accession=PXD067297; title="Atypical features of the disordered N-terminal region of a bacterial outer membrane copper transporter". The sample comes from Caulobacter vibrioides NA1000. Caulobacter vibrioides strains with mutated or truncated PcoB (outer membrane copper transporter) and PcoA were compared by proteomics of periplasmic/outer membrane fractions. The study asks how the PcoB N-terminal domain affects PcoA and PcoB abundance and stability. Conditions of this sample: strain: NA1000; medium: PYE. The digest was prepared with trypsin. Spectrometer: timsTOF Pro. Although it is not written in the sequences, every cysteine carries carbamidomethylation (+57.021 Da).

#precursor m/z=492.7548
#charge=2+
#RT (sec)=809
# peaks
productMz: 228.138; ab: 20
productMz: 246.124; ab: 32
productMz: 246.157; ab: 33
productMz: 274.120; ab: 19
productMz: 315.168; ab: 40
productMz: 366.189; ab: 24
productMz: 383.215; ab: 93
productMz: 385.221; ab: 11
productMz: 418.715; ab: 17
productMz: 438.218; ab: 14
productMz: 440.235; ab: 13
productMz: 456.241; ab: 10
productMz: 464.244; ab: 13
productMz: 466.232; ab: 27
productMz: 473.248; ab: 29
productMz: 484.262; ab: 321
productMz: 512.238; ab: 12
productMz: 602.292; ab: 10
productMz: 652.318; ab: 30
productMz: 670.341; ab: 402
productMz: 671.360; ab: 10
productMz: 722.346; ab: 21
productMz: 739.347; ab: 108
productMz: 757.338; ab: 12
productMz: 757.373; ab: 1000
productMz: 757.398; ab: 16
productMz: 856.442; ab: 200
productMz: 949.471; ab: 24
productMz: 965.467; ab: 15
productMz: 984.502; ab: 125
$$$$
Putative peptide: GAVSWTHAR (confidence 99%)
PTMs: none
Molecular formula: C43H65N15O12
Matched intensity: 90%
Backbone bonds with an ion: 7 of 8
Protein: Iron-regulated outer membrane virulence protein (CCNA_01196, A0A0H3C8V7)
Residues: 536-544
Species: Caulobacter vibrioides
Order taken from the database: A8-R9
Peak annotations: 246.124 [SW-CO internal]; 246.157 [y_2]; 274.120 [SW internal]; 315.168 [b_4]; 366.189 [y_3-NH3]; 383.215 [y_3]; 464.244 [y_8^2]; 484.262 [y_4]; 602.292 [b_6]; 670.341 [y_5]; 739.347 [b_7]; 757.373 [y_6]; 856.442 [y_7]; 984.502 [precursor]